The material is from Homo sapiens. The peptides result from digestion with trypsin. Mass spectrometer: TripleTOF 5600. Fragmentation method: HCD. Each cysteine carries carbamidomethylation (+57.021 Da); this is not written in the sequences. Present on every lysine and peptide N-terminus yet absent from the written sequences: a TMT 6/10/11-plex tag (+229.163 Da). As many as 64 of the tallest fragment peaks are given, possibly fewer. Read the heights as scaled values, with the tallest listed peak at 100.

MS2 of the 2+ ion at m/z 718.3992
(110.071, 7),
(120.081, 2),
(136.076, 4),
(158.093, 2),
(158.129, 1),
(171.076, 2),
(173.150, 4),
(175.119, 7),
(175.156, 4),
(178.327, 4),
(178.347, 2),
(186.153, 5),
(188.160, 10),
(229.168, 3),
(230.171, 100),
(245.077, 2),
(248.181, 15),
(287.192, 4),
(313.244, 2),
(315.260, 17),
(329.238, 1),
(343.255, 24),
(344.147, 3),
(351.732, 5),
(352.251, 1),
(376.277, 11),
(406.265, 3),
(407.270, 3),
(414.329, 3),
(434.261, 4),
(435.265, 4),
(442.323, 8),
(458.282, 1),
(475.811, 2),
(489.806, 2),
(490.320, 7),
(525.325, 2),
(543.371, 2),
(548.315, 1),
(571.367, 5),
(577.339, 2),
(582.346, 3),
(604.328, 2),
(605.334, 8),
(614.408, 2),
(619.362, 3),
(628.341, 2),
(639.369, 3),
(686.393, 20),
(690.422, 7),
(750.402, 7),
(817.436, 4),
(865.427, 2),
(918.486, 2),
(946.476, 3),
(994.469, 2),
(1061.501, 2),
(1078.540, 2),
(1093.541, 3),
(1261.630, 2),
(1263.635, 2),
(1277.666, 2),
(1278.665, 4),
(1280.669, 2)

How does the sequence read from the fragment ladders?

Precursor at m/z 718.3992 and 2+, hence neutral mass 1434.784 Da.

Here is the y series, read from the C-terminus and starting from water plus a proton (19.018):
y1 376.277: +357.259 = K(+229.16)
y2 490.320: +114.043 = N
y3 619.362: +129.042 = E
y4 750.402: +131.040 = M
y5 865.427: +115.025 = D
y6 994.469: +129.042 = E
y7 1093.541: +99.072 = V
Last y -> MH+ (whole peptide): 342.25 = L/I with the terminal +229.16

b fragments, read from the N-terminus, starting with one proton (1.007):
b1 343.255: +342.248 = L/I with the terminal +229.16
b2 442.323: +99.068 = V
b3 571.367: +129.044 = E
b4 686.393: +115.026 = D
b5 817.436: +131.043 = M
b6 946.476: +129.040 = E
Last b ion to whole peptide (MH+, less water): 471.30 = maybe K(+229.16) + N; order not shown

The peptide comes out as LVEDMENK, calculated mass 1434.779 Da. The masses do not tell L from I, so that choice is not read from the ladders.

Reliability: 99%
Annotated peaks: {"tag ion": 230.171, "a1": 315.260, "b1": 343.255, "int. VED": 344.147, "y1": 376.277, "a2": 414.329, "b2": 442.323, "y2": 490.320, "a3": 543.371, "b3": 571.367, "y3": 619.362, "b4": 686.393, "y4": 750.402, "b5": 817.436, "y5": 865.427, "a6": 918.486, "b6": 946.476, "y6": 994.469, "y7": 1093.541}